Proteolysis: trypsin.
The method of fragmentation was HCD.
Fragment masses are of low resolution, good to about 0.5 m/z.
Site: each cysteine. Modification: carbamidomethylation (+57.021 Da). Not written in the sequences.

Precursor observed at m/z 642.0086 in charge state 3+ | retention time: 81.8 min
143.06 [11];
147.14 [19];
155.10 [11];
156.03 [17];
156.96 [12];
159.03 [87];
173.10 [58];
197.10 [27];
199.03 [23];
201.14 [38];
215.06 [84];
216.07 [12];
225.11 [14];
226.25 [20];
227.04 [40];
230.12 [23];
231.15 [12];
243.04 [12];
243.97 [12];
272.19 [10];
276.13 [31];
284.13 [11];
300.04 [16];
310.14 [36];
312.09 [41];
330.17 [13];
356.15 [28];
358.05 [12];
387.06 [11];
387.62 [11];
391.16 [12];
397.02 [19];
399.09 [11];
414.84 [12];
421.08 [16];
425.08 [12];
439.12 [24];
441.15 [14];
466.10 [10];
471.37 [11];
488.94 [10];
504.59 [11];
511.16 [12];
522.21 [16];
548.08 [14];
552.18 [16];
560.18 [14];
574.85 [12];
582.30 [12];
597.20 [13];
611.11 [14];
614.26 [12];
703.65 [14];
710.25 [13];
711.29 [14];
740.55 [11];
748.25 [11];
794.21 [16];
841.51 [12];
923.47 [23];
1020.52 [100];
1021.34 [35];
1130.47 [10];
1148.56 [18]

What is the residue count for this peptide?
15 residues long.

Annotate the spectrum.
y8+ = 1020.52, imm(W) = 159.03, a2+ = 215.06, b3-H2O+ = 312.09, y2+ = 310.14, y8+ isotope = 1021.34, y3+ = 439.12, y7+ = 923.47, y1+ = 147.14, y9+ = 1148.56, y6+ = 794.21, y4+ = 552.18, y3-H2O+ = 421.08, b2-H2O+ = 225.11, b3+ = 330.17, y9++ = 574.85, b2+ = 243.04, y13++ = 841.51, y8++ = 511.16, b9+ = 1130.47

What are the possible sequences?
EISLWFKPEELIEYK
Chance of being right: 99%

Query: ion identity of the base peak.
m/z 1020.52 represents y8+, namely the last 8 residues (PEELIEYK), charge 1+.

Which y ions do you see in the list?
y1, y2, y3, y4, y6, y7, y8, y9 and y13.